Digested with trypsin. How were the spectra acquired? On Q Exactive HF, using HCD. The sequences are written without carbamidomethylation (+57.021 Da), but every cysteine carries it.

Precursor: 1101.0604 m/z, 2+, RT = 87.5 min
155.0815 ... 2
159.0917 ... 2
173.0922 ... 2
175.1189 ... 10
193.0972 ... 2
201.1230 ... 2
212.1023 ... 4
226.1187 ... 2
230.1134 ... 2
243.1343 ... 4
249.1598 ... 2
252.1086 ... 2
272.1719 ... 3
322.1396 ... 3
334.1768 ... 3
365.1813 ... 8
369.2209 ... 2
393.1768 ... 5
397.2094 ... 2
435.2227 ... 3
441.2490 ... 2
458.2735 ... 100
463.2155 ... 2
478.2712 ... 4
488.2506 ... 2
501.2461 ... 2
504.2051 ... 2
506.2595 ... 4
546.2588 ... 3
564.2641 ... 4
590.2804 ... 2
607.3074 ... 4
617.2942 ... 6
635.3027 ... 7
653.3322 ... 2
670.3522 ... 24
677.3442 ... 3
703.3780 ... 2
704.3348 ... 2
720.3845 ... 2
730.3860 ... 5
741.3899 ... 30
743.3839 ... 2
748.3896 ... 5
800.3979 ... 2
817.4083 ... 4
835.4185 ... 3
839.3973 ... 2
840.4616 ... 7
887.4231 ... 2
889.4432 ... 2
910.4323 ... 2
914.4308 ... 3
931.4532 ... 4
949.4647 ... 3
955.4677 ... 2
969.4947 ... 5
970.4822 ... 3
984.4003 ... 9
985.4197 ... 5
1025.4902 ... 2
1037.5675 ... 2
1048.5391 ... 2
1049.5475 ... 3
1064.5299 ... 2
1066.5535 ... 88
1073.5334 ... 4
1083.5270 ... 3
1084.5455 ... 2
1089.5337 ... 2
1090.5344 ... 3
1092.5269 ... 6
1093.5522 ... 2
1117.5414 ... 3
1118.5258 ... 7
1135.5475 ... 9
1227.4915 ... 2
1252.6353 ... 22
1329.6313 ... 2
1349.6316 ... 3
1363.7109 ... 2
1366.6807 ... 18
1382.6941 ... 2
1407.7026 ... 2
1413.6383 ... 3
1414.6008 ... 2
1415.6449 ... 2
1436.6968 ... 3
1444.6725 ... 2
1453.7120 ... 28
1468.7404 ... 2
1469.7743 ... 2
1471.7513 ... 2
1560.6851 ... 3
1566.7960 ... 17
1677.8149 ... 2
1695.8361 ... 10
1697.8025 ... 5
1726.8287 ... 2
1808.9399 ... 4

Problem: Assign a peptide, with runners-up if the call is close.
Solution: ATGYLELSNWPEVAPDPSVR
Est. probability: 0.90

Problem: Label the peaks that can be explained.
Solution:
458.2735: y_4
1066.5535: y_10
741.3899: y_7
1453.7120: y_13
670.3522: y_6
1252.6353: y_11
1366.6807: y_12
1566.7960: y_14
1695.8361: y_15
175.1189: y_1
1135.5475: b_10
365.1813: a_4
840.4616: y_8
1118.5258: b_10-NH3
635.3027: b_6
617.2942: b_6-H2O
1092.5269: p-NH3++
393.1768: b_4
730.3860: b_7-H2O
969.4947: y_9
748.3896: b_7
931.4532: b_9-H2O
212.1023: b_3-H2O
243.1343: int(LE)
506.2595: b_5
607.3074: a_6
817.4083: b_8-H2O
949.4647: b_9
1436.6968: y_13-NH3
322.1396: int(TGY)
1117.5414: b_10-H2O
835.4185: b_8
334.1768: int(GYL)
435.2227: int(TGYL)
1677.8149: y_15-H2O
173.0922: b_2
488.2506: b_5-H2O
397.2094: int(PEVA)
201.1230: int(LS)
441.2490: y_4-NH3
159.0917: immonium W
230.1134: b_3
501.2461: int(LSNW)
653.3322: y_6-NH3
155.0815: b_2-H2O
1048.5391: y_10-H2O

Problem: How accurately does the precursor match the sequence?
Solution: By calculation the m/z is 1101.0473, which means an error of +11.9 ppm.

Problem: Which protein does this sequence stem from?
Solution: AP-3 complex subunit beta-1 (AP3B1, O00203), residues 630 to 649.

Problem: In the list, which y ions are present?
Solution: y1, y4, y6, y7, y8, y9, y10, y11, y12, y13, y14 and y15.